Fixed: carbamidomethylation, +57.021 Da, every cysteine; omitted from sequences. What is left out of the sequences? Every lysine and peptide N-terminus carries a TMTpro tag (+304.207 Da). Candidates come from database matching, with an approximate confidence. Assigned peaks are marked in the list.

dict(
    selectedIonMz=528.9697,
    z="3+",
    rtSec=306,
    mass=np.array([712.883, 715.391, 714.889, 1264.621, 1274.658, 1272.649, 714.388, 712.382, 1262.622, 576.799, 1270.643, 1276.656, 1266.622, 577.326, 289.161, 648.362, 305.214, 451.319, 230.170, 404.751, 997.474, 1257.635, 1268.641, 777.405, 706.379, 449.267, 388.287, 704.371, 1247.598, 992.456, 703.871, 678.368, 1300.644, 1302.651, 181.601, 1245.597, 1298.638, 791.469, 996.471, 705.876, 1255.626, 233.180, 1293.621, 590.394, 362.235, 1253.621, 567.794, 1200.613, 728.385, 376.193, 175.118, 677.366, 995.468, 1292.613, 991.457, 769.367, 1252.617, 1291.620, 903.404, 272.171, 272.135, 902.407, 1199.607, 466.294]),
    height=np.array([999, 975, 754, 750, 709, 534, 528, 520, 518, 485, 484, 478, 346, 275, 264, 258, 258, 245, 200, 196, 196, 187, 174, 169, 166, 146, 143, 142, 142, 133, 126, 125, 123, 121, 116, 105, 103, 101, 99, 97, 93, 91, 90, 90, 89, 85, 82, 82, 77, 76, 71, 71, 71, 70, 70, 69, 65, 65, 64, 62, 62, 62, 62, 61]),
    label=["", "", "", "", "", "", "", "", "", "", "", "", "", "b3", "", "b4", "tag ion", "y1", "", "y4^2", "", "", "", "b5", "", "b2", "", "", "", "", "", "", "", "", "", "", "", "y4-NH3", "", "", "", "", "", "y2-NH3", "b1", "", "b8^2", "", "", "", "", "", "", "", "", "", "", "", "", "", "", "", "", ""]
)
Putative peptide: GSQAESNRK, strong, 90%
Formula: C53[13C]14H115N17[15N]4O22
Precursor error: -0.2 ppm
Explained intensity: 13%
Cleavages seen: 6 of 8
Order taken from the database: S6-R8

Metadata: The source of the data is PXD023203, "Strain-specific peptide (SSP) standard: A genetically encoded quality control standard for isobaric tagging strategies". The sample under study is from Mus musculus. Digest: trypsin. The spectra come from Orbitrap Eclipse, and fragmentation was by HCD.